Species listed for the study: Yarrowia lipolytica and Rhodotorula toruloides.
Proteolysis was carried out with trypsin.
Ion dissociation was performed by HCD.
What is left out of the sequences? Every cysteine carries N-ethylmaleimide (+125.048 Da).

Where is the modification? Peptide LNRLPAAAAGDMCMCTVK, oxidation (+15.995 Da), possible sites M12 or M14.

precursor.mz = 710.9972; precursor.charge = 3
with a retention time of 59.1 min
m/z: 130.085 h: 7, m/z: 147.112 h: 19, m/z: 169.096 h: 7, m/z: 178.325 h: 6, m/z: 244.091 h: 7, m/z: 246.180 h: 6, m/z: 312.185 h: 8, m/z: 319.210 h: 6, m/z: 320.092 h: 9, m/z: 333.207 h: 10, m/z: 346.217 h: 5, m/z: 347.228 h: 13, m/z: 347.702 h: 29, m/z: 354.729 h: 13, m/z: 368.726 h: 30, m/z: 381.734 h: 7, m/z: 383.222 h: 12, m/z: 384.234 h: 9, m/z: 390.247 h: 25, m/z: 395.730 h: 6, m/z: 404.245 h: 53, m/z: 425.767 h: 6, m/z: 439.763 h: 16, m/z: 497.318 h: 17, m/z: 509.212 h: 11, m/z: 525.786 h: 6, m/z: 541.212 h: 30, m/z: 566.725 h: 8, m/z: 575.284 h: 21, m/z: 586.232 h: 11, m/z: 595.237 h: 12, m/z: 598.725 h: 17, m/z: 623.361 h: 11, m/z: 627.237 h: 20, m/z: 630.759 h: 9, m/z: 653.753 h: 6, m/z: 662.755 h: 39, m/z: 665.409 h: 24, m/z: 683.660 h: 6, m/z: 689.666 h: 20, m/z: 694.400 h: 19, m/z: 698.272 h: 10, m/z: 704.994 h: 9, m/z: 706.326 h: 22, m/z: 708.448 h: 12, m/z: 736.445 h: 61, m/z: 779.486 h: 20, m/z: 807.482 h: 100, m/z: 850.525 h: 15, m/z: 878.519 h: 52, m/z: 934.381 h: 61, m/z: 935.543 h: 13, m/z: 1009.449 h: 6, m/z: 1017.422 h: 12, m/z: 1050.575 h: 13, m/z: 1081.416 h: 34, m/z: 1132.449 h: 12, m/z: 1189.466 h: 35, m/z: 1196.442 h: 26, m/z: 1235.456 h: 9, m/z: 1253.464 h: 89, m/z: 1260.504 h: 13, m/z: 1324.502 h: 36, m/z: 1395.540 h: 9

y5 at 706.326 and y6 at 934.381: consistent with M12, not with M14. The modification is placed on M12, which gives LNRLPAAAAGDM(+15.99)CMCTVK.

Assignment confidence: confident
Peak labels: 130.085 y1-NH3; 147.112 y1; 169.096 internal PA; 244.091 internal AGD; 246.180 y2; 320.092 internal GDM(+15.99); 333.207 b6^2; 347.228 y3; 368.726 b7^2; 384.234 b3; 395.730 b8-NH3^2; 404.245 b8^2; 439.763 b9^2; 497.318 b4; 509.212 y7-CH4SO^2; 525.786 b11^2; 541.212 y7^2; 566.725 y8-CH4SO^2; 575.284 y4; 595.237 y9-CH4SO^2; 598.725 y8^2; 627.237 y9^2; 630.759 y10-CH4SO^2; 653.753 y10-H2O^2; 662.755 y10^2; 665.409 b6; 689.666 precursor-CH4SO^3; 698.272 y11^2; 704.994 precursor-H2O^3; 706.326 y5; 708.448 a7; 736.445 b7; 779.486 a8; 807.482 b8; 850.525 a9; 878.519 b9; 934.381 y6; 935.543 b10; 1009.449 y17^2; 1017.422 y7-CH4SO; 1050.575 b11; 1081.416 y7; 1132.449 y8-CH4SO; 1189.466 y9-CH4SO; 1196.442 y8; 1235.456 y9-H2O; 1253.464 y9; 1260.504 y10-CH4SO; 1324.502 y10; 1395.540 y11